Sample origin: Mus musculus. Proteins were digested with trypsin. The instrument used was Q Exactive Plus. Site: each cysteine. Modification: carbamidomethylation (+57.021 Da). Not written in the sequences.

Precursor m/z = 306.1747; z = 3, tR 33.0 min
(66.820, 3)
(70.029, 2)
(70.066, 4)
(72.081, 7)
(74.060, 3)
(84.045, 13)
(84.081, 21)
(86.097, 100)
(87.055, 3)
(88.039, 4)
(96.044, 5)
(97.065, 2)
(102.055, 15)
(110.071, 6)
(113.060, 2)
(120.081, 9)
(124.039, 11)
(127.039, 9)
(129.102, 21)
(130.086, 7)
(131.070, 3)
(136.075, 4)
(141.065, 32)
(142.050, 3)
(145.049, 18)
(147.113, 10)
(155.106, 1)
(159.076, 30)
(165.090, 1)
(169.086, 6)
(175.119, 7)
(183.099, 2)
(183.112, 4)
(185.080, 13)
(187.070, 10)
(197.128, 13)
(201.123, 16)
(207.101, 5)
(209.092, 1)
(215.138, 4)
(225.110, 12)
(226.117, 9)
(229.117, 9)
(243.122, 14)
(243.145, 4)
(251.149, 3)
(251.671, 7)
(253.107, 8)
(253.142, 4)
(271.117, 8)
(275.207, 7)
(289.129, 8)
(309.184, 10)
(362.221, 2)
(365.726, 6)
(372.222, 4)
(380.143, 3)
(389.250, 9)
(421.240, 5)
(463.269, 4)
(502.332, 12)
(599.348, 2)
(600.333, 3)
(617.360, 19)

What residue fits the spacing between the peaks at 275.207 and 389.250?
Measured gap 114.043 versus residue mass 114.043: a match to asparagine (N).

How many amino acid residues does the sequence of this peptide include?
8 residues.

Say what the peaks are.
147.11 (y1) | 74.06 (y1^2) | 275.21 (y2) | 389.25 (y3) | 502.33 (y4) | 251.67 (y4^2) | 617.36 (y5) | 309.18 (y5^2) | 365.73 (y6^2) | 187.07 (b2) | 129.10 (y1-H2O) | 130.09 (y1-NH3) | 372.22 (y3-NH3) | 599.35 (y5-H2O) | 600.33 (y5-NH3) | 421.24 (y7-H2O^2) | 159.08 (a2) | 201.12 (int LD-CO) | 229.12 (int LD) | 243.15 (int NK) | 84.05 (imm. E-H2O) | 84.08 (imm. K-NH3) | 86.10 (imm. L/I) | 87.06 (imm. N) | 88.04 (imm. D) | 102.06 (imm. E)

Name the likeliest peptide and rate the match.
GELDLNKK (very high, 99%)

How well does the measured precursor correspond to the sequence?
The m/z calculates to 306.1748, so the error is -0.3 ppm.

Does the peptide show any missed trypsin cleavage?
1, located after K7.

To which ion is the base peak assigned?
m/z: 86.097 | Ion: imm. L/I | Description: the immonium ion of leucine or isoleucine

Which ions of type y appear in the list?
y1, y2, y3, y4, y5 and y6.